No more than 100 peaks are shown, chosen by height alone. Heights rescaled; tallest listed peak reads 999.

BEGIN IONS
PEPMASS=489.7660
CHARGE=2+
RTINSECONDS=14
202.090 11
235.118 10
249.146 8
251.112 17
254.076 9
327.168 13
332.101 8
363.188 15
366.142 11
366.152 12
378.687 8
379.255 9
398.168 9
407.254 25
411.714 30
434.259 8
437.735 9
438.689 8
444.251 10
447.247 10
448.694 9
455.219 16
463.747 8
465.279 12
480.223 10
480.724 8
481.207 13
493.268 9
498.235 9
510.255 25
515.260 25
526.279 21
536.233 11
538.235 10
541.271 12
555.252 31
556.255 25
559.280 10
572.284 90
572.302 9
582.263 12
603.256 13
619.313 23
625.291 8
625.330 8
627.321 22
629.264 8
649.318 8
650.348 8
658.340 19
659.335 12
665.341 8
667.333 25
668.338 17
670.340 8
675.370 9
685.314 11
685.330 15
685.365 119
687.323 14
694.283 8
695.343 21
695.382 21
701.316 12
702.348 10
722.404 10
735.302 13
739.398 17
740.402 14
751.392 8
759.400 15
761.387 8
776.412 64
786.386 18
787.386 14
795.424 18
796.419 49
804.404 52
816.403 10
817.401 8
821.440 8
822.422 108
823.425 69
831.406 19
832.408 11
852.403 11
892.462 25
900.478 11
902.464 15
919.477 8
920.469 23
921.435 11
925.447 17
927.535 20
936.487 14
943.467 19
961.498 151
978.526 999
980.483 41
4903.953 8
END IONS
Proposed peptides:
1. RHLGPNER (low, 50%)
2. RHIGPNER (low, 50%)
Mass alone cannot separate the I and L versions.
Measured neutral mass: 977.517 Da
Annotated peaks, assuming the first: 515.26 y4, 572.28 y5, 685.37 y6, 822.42 y7, 411.71 y7^2, 407.25 b3, 675.37 b6, 804.40 b7, 498.24 y4-NH3, 555.25 y5-NH3, 447.25 b4-NH3, 658.34 b6-NH3, 786.39 b7-H2O, 379.26 a3, 978.53 precursor, 398.17 internal GPNE, 787.39 b7-H2O+i, 823.43 y7+i

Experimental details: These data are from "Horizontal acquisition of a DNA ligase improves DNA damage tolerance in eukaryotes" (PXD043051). This sample is of Adineta vaga origin. Experimental condition: material: whole animal soluble protein extract. Digestion: trypsin. The mass spectrometer was timsTOF Pro.